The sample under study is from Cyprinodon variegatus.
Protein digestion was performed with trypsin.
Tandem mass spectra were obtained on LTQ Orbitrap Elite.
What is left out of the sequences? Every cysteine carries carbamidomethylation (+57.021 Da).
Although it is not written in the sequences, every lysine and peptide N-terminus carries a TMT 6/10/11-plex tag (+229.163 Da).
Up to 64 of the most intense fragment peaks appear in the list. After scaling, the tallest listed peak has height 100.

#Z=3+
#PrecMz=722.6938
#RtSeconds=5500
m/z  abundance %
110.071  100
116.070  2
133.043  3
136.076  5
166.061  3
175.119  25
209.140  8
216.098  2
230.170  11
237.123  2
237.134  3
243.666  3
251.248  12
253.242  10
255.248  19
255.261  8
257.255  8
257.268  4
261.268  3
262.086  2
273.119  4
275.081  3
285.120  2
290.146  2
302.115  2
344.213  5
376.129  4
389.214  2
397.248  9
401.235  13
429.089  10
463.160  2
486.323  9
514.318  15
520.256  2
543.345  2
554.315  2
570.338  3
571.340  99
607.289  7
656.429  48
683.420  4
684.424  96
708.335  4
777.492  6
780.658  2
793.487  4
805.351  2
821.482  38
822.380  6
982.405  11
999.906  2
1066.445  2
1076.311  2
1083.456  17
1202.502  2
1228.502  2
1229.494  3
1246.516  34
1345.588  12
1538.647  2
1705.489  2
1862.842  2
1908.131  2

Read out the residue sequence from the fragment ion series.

The precursor ion at m/z 722.6938 carries charge 3+, so its neutral mass is 2165.060 Da.

y-ion series, C-terminus onward, starting at 19.018 (water plus a proton):
y1 175.119: +156.101 = R
y2 290.146: +115.027 = D
y3 389.214: +99.068 = V
y4 520.256: +131.042 = M
y5 607.289: +87.033 = S
y6 708.335: +101.046 = T
y7 822.380: +114.045 = N
y8 982.405: +160.025 = C(+57.02)
y9 1083.456: +101.051 = T
y10 1246.516: +163.060 = Y
y11 1345.588: +99.072 = V
From the end of the y ladder to the whole peptide (MH+): 820.48 = residues not identified by this step

Reading the b ions from the N-terminus, with a proton (1.007) as the start:
b1 344.213: +343.206 = N with the terminal +229.16
b2 401.235: +57.022 = G
b3 514.318: +113.083 = L/I
b4 571.340: +57.022 = G
b5 684.424: +113.084 = L/I
b6 821.482: +137.058 = H

NGIGIHVYTCNTSMVDR is the matched peptide, and its calculated mass is 2165.056 Da. The mass differences alone cannot distinguish L from I.

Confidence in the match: high, 99%
Fragment assignments: y1 (175.119) | y2 (290.146) | y3 (389.214) | y4 (520.256) | y5 (607.289) | y6 (708.335) | y7 (822.380) | y8 (982.405) | y9 (1083.456) | y10 (1246.516) | y11 (1345.588) | b1 (344.213) | b2 (401.235) | b3 (514.318) | b4 (571.340) | b5 (684.424) | b6 (821.482) | y2-NH3 (273.119) | y7-NH3 (805.351) | y10-H2O (1228.502) | y10-NH3 (1229.494) | b4-NH3 (554.315) | a3 (486.323) | a4 (543.345) | a5 (656.429) | a6 (793.487) | internal HV-CO (209.140) | internal NT (216.098) | internal HV (237.134) | internal TC (262.086) | internal CN (275.081) | internal TCN (376.129) | internal CNTS (463.160) | imm. H (110.071) | imm. C(cam) (133.043) | imm. Y (136.076) | whole tag (230.170)